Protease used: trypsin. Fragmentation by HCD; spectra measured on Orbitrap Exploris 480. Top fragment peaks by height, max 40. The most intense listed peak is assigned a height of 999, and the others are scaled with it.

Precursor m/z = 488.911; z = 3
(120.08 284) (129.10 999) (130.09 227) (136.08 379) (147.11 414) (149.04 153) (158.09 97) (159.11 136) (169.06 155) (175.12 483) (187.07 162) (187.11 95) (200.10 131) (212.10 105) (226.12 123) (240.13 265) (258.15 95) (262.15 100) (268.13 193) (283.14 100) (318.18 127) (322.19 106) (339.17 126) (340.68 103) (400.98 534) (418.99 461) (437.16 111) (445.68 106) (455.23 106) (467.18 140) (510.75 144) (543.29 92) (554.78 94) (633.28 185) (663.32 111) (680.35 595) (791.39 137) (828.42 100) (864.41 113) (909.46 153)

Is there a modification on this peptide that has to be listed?
No modifications to list.

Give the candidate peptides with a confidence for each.
EGVAAQTQPQHNGK 0.99

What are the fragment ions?
147.11 -> y1; 318.18 -> y3; 455.23 -> y4; 680.35 -> y6; 340.68 -> y6^2+; 909.46 -> y8; 554.78 -> y10^2+; 187.07 -> b2; 129.10 -> y1-H2O; 130.09 -> y1-NH3; 187.11 -> y2-NH3; 663.32 -> y6-NH3; 510.75 -> y9-NH3^2+; 169.06 -> b2-H2O; 268.13 -> b3-H2O; 339.17 -> b4-H2O; 258.15 -> a3

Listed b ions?
b2.

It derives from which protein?
Protein BONZAI 2 (BON2, Q5S1W2), residues 168 to 181; number of other genes with the same peptide: 1.

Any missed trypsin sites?
No site was missed.

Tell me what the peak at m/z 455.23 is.
The signal at m/z 455.23 is annotated y4: the last 4 residues (HNGK), charge 1+.